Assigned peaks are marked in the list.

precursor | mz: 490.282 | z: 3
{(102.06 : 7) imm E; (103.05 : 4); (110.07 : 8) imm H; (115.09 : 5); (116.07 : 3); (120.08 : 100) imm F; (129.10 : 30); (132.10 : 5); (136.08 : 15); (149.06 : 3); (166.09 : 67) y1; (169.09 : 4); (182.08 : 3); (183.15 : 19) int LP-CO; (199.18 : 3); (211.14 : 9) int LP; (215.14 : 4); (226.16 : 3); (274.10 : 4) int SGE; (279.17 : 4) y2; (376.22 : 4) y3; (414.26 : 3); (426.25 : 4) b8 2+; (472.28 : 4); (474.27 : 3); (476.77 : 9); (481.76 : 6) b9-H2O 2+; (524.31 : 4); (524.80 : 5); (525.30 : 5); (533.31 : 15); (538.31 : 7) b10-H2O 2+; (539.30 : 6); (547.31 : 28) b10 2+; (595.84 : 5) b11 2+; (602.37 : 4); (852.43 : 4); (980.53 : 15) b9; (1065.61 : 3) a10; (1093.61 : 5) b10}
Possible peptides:
* KIRHTASGELPLF	highly likely
Molecular formula: C67H109N19O18
Calculated monoisotopic mass: 1467.8198 Da
Intensity explained: 67%
Cleavages seen: 5 of 12
From protein: Putative Nitrite oxidoreductase, cytochrome c containing membrane subunit (NITMOv2_3640, A0A0K2GHE3)
Position in protein: 96-108
Organism: Nitrospira moscoviensis
Residues whose order the peaks leave open: K1-G8

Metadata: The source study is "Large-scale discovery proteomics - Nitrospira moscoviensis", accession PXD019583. The analysed material came from Nitrospira moscoviensis. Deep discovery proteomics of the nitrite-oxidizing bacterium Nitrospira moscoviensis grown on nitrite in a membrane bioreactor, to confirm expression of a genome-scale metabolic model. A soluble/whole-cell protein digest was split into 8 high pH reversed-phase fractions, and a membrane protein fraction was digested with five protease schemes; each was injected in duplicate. Sample details: strain: M-1; genome: NZ_CP011801.1; material: cells; medium: NOB mineral salts medium with nitrite; setting: membrane bioreactor, steady state; extract: membrane protein fraction (DDM solubilised). Digestion was done with chymotrypsin. MS/MS acquired on Q Exactive.